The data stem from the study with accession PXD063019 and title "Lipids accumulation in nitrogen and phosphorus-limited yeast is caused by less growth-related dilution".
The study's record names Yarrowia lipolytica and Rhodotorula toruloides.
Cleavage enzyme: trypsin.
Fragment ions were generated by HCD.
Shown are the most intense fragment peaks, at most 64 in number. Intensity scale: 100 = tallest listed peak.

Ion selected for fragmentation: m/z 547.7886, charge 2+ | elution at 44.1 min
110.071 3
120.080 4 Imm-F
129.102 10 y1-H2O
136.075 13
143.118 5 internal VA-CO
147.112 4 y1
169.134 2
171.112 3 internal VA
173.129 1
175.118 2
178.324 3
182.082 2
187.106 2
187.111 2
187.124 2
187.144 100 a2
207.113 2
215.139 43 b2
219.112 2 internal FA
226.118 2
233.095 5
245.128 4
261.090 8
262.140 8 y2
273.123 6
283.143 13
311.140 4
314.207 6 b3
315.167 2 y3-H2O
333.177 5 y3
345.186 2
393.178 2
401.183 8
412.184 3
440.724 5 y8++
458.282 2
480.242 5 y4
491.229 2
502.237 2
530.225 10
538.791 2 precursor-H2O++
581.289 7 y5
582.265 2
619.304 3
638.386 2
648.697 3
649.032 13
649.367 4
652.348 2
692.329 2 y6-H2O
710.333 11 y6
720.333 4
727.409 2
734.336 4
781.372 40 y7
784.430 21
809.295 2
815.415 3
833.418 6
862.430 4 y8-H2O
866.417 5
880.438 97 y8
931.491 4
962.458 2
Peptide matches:
1) TIVAETFADK - 0.99
Modified residues: none
Precursor mass error: -2.6 ppm
Matched intensity: 66%
Precursor neutral mass: 1093.563 Da